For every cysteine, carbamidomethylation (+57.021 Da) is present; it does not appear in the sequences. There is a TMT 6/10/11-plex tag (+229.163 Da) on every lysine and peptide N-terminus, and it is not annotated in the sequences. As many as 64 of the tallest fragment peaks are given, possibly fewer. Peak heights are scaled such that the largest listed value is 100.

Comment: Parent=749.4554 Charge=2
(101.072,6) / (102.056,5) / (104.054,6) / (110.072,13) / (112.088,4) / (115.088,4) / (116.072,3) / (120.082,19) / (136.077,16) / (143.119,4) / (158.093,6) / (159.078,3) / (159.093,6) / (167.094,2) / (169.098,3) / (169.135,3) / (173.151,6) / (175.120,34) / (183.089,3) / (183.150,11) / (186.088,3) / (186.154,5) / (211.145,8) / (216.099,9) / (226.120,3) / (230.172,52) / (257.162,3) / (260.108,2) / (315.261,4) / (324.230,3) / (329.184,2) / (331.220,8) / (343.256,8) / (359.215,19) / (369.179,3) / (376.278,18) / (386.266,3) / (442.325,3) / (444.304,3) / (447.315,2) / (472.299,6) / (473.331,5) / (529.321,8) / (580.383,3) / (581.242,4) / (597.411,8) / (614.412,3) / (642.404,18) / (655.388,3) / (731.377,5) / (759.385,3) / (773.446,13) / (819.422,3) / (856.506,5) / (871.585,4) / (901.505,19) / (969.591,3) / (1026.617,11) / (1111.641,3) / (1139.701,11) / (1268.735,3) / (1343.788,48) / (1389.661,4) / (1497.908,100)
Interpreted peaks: 101.072: imm(Q), 102.056: imm(E), 104.054: imm(M), 112.088: imm(R-NH3), 158.093: y1-NH3, 175.120: y1, 230.172: cleaved tag, 257.162: y2-NH3, 324.230: int(PIL), 331.220: a1, 359.215: b1, 444.304: a2, 472.299: b2, 529.321: b3, 580.383: y5-NH3, 597.411: y5, 614.412: a4, 642.404: b4, 773.446: b5, 856.506: y7, 901.505: b6, 969.591: y8, 1026.617: y9, 1111.641: b8, 1139.701: y10, 1497.908: precursor
Putative IDs:
#1 ELGLMQPILVR - 99%
Chemical formula: C65[13C]4H121N16[15N]O17S
Monoisotopic mass: 1496.8952 Da
Matched intensity: 59%
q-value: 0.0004
Species: Cupriavidus necator
Observed mass: 1496.896 Da

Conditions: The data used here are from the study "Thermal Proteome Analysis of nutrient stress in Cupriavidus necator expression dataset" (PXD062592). Sample source (organism): Cupriavidus necator H16. Experimental condition: strain: H16; material: cells. Protein digestion was performed with trypsin. Instrument = Q Exactive. The peak lists were processed by MaxQuant, which moves fragments of known charge to their 1+ m/z.